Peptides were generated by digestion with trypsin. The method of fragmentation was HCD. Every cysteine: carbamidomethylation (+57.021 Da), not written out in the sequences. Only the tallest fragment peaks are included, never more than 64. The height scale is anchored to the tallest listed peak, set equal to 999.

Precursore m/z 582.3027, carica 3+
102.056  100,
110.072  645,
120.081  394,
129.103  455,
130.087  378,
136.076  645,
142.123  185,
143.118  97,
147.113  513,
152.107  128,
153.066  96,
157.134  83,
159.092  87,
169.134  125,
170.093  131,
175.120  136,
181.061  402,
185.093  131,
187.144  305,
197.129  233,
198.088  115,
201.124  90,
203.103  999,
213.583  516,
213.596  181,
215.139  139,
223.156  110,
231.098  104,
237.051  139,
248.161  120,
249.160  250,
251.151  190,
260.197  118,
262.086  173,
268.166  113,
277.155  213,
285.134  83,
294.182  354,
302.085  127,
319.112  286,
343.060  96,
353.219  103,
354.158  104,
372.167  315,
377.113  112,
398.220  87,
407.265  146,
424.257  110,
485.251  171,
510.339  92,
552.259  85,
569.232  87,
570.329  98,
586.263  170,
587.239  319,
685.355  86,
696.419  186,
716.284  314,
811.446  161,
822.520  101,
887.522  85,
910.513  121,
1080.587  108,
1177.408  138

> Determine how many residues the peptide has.
Peptide length = 15 residues.

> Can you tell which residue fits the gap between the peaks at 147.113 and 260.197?
A gap of 113.084 fits leucine or isoleucine (L/I), residue mass 113.084.

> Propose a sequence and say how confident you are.
LTESGLSM[Oxidation]VDWHLIK
ID confidence: near certain

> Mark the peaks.
- 147.113: y1
- 260.197: y2
- 187.144: y3²⁺
- 510.339: y4
- 696.419: y5
- 811.446: y6
- 910.513: y7
- 215.139: b2
- 129.103: y1-H2O
- 130.087: y1-NH3
- 1080.587: y9-CH4SO
- 197.129: b2-H2O
- 552.259: internal DWHL
- 102.056: Imm-E
- 110.072: Imm-H
- 159.092: Imm-W

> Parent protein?
Heme A synthase COX15 (COX15, Q7KZN9, Homo sapiens), residues 92 to 106.

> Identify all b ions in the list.
b2.

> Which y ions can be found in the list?
y1, y2, y3, y4, y5, y6 and y7.